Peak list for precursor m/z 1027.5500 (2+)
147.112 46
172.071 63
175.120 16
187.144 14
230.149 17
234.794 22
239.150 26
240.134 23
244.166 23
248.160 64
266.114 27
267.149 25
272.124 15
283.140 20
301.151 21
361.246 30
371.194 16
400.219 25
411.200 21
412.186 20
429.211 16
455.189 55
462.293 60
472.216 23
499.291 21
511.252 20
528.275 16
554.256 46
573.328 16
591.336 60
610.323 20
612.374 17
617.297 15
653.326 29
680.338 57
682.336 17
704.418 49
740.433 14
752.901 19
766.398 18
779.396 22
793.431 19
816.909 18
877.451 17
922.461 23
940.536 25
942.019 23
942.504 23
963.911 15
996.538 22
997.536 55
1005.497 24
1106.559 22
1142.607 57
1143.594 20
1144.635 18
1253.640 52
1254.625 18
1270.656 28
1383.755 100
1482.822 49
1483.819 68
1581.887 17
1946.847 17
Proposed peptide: (carb)-QKGDVVLQSDHVIETLTK via the M+1 peak (80%) / (carb)-Q(deam)KGDVVLQSDHVIETLTK (5%)
Deamidation and a 13C precursor both add about 1 Da.
From protein: Unconventional myosin-Ic (MYO1C, O00159); Location: 988-1005; Protein's organism: Homo sapiens; Precursor neutral mass: 2053.085 Da (M+1 peak)
Peak annotations for the first candidate:
y1: 147.112
b1: 172.071
y2-H2O: 230.149
y2: 248.160
int(GDV): 272.124
b2-NH3: 283.140
int(KGD): 301.151
y3: 361.246
int(GDVV): 371.194
int(KGDV): 400.219
b4-NH3: 455.189
y4: 462.293
b4: 472.216
b5-NH3: 554.256
y5-H2O: 573.328
y5: 591.336
b11-NH3(2+): 617.297
b6-NH3: 653.326
y6: 704.418
y8: 940.536
y10: 1142.607
y11-NH3: 1253.640
y11: 1270.656
y12: 1383.755
y13: 1482.822
y13 isotope: 1483.819
y14: 1581.887

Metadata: The sample under study is from Homo sapiens. Sample details: material: lung tissue; clinical group: adjacent non-tumor lung; method: label-free LC-MS/MS, Q Exactive, basic reversed-phase fractionation; fraction: bRPLC fraction 06. Proteolysis: trypsin. The peptide ions were fragmented by HCD.